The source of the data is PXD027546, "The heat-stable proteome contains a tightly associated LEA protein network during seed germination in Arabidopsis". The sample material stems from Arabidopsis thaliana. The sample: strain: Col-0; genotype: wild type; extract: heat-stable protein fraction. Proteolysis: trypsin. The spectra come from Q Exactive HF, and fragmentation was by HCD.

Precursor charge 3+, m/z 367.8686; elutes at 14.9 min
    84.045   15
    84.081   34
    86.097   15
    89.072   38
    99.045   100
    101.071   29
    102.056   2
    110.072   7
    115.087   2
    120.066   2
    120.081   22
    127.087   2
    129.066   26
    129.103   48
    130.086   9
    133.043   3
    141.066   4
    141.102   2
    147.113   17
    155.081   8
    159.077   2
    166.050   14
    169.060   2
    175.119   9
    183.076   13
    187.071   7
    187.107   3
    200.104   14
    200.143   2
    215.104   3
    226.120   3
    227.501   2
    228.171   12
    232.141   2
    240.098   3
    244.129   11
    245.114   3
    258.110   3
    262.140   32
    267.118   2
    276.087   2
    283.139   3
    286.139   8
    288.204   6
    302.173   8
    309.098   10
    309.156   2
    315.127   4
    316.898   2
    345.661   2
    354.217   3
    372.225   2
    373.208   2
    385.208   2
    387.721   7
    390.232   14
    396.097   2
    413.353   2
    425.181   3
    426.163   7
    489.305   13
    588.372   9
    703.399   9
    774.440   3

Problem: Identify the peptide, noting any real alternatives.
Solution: AQGAADVVKDK (prob. 99%)

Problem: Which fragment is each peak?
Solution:
imm. Q-NH3: 84.045
imm. K-NH3: 84.081
imm. Q: 101.071
y1-H2O+: 129.103
y1-NH3+: 130.086
y1+: 147.113
b2-NH3+: 183.076
y3-NH3++: 187.107
b2+: 200.104
b3-NH3+: 240.098
y2-H2O+: 244.129
y2-NH3+: 245.114
AAD internal: 258.110
y2+: 262.140
ADV internal: 286.139
y3-H2O+: 372.225
y3-NH3+: 373.208
ADVV internal: 385.208
y7++: 387.721
y3+: 390.232
y4+: 489.305
y5+: 588.372
y6+: 703.399
y7+: 774.440